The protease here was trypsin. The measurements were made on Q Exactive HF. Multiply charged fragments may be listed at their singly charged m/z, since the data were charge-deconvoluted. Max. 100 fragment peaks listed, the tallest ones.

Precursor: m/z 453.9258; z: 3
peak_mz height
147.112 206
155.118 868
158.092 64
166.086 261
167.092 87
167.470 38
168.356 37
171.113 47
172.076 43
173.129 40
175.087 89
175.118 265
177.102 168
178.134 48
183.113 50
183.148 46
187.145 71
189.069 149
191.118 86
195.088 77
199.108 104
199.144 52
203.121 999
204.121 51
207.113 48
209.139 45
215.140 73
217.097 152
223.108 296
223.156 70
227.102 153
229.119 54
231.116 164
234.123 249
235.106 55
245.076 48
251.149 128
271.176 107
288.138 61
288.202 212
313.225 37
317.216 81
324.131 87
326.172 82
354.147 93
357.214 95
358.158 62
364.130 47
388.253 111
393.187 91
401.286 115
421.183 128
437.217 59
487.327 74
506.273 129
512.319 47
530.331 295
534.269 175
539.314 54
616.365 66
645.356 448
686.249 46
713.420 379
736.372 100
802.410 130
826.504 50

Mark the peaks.
175.118 y1 +R; 288.202 y2 +I; 530.331 y4 +LE; 645.356 y5 +D; 158.092 y1-NH3; 271.176 y2-NH3; 512.319 y4-H2O

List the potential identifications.
QVFIVQDLEIR (confidence 95%)

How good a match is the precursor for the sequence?
Since the calculated m/z is 453.9259, the error works out to -0.2 ppm.

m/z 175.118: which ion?
m/z 175.118 is due to y1, that is, the last residue (R), charge 1+.